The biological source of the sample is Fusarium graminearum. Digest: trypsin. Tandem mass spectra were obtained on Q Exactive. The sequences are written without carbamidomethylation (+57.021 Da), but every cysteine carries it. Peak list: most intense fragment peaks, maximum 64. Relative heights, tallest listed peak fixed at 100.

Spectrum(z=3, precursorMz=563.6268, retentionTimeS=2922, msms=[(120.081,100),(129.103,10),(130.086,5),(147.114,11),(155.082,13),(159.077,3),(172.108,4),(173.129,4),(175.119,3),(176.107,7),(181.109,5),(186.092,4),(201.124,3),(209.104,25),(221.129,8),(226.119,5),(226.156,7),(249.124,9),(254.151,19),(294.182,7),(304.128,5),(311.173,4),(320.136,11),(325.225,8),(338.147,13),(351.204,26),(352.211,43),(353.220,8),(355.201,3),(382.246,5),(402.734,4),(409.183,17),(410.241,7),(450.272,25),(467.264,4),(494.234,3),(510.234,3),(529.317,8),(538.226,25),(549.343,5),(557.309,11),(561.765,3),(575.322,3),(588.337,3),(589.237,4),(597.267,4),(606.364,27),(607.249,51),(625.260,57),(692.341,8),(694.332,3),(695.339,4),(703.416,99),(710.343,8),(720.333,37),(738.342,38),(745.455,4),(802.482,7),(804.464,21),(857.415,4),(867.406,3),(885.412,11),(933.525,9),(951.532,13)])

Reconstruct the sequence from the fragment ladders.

The precursor appears at m/z 563.6268 with charge 3+; its neutral mass is 1687.859 Da.

From a start of water plus a proton (19.018), the y ions read from the C-terminal end:
y1 147.114: +128.096 = K
y2 294.182: +147.068 = F
y3 351.204: +57.022 = G
y4 450.272: +99.068 = V
y5 549.343: +99.071 = V
y6 606.364: +57.021 = G
y7 703.416: +97.052 = P
y8 804.464: +101.048 = T
y9 951.532: +147.068 = F
Last y ion to whole peptide (MH+): 737.33 = unidentified residues

Stepping through the b ions from the N-terminus, beginning from a proton (1.007):
b2 209.104: +208.097 = a gap that fits A + H (order open)
b3 338.147: +129.043 = E
b4 409.183: +71.036 = A
b5 538.226: +129.043 = E
b6 625.260: +87.034 = S
b7 738.342: +113.082 = L/I
b8 885.412: +147.070 = F

Reading, N- to C-terminus: <208.097>EAESLFTPGVVGFK (unresolved stretches are given as masses). Mass does not tell L from I, so L stands for either.

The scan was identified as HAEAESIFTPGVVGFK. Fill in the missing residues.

208.097 Da is HA, whose residues add up to 208.096.
Its calculated mass is 1687.857 Da, and the precursor gives 1687.859.

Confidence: confident
Matched peaks: [(147.114, "y1"), (294.182, "y2"), (351.204, "y3"), (176.107, "y3++"), (450.272, "y4"), (549.343, "y5"), (606.364, "y6"), (703.416, "y7"), (352.211, "y7++"), (804.464, "y8"), (402.734, "y8++"), (951.532, "y9"), (209.104, "b2"), (338.147, "b3"), (409.183, "b4"), (538.226, "b5"), (625.260, "b6"), (738.342, "b7"), (885.412, "b8"), (129.103, "y1-H2O"), (130.086, "y1-NH3"), (933.525, "y9-H2O"), (467.264, "y9-H2O++"), (320.136, "b3-H2O"), (607.249, "b6-H2O"), (304.128, "b6-H2O++"), (720.333, "b7-H2O"), (867.406, "b8-H2O"), (561.765, "b11-H2O++"), (181.109, "a2"), (510.234, "a5"), (597.267, "a6"), (857.415, "a8"), (155.082, "int. PG"), (173.129, "int. SI-CO"), (201.124, "int. SI"), (221.129, "int. FT-CO"), (249.124, "int. FT"), (254.151, "int. PGV"), (353.220, "int. PGVV"), (355.201, "int. TPGV"), (410.241, "int. PGVVG"), (557.309, "int. PGVVGF"), (120.081, "immonium F")]